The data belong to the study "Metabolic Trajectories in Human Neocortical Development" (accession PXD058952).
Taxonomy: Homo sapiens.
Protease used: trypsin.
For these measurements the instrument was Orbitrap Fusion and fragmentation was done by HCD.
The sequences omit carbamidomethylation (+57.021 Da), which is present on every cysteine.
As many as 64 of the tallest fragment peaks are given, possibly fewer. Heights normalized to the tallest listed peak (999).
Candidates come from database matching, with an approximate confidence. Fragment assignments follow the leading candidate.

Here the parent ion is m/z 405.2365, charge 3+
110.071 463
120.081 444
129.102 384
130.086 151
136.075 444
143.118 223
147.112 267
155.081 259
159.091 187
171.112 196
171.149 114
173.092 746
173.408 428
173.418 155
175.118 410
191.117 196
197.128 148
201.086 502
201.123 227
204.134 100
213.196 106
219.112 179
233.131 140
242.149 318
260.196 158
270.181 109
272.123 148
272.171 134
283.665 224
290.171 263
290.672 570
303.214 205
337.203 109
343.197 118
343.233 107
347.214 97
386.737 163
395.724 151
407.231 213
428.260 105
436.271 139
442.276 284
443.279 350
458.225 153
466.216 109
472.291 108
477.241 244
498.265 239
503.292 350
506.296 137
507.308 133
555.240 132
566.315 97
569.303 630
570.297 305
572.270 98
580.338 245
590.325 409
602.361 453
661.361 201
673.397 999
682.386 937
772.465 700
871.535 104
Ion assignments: 673.397 (y6), 173.092 (a2), 772.465 (y7), 201.086 (b2), 602.361 (y5), 175.118 (y1), 503.292 (y4), 242.149 (internal AAV), 303.214 (y2), 386.737 (y7^2), 272.123 (b3), 436.271 (y8^2), 507.308 (y10^2), 270.181 (internal AVV), 337.203 (y6^2), 871.535 (y8)
Top candidate: AEAAVVAVAEKR
Certainty: near certain, 99%
Also possible: nothing close
Modified residues: none
Precursor mass error: +4.1 ppm
Matched intensity: 32%
Bonds covered: 9 of 11
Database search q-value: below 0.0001
Residues whose order the peaks leave open: A1-E2, A9-E10
Probable co-eluting peptide: KDVDNAYM[Oxidation]IK (3+), giving 147.112 (y1), 260.196 (y2), 343.197 (b3), 407.231 (y3), 458.225 (b4), 570.297 (y4), 572.270 (b5)